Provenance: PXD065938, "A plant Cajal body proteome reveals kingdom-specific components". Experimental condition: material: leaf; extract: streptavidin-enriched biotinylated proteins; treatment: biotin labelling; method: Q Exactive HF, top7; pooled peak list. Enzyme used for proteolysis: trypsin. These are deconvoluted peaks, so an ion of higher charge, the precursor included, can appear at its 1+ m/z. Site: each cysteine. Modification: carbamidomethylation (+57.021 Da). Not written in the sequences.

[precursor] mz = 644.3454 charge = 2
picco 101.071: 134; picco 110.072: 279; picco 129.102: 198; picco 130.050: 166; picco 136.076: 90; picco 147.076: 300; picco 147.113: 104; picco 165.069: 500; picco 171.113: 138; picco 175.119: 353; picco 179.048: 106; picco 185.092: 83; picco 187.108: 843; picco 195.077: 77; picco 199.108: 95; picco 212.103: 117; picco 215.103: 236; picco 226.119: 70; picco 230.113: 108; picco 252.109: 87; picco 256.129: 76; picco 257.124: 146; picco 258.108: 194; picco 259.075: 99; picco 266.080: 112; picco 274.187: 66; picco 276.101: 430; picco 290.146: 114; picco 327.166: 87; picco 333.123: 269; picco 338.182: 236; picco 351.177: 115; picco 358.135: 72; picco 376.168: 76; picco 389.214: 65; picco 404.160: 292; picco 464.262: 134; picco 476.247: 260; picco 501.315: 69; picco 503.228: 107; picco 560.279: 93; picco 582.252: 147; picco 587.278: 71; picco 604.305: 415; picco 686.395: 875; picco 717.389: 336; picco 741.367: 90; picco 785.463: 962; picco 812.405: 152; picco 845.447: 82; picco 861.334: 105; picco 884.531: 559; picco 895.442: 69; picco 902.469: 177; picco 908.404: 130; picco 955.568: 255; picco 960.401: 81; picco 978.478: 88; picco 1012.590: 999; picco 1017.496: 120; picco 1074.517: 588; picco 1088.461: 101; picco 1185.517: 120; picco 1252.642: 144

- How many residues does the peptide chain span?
  12 residues.

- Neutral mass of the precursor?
  In daltons, 1286.676, from (m/z − 1.00728) × 2.

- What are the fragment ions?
  175.119 y1 +R
274.187 y2 +V
501.315 y4 +QV
686.395 y6 +GQ
785.463 y7 +V
884.531 y8 +V
955.568 y9 +A
1012.590 y10 +G
276.101 b2 +M[+15.9949]Q
333.123 b3 +G
404.160 b4 +A
503.228 b5 +V
212.103 b2-CH4SO
259.075 b2-NH3
376.168 a4
257.124 int. QGA
101.071 imm. Q

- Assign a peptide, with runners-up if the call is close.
  M[+15.9949]QGAVVGQQVVR
How sure: almost certain
Other contenders: none